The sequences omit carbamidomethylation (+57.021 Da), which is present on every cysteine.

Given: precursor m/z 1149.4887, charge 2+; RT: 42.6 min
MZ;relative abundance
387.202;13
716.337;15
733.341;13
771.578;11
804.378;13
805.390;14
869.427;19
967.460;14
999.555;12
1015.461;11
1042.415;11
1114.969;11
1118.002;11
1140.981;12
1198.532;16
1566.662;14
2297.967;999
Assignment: APQVSSYAYETSDQCYTAEK 60%
Precursor neutral mass: 2296.963 Da
Assigned peaks: b7-NH3 716.34 | b7 733.34 | b8 804.38 | b9 967.46 | prec-NH3²⁺ 1140.98

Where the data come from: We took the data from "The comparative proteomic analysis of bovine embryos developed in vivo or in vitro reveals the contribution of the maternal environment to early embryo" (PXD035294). Origin (species): Bos taurus. Protein cleavage by trypsin. Instrument for these spectra: timsTOF.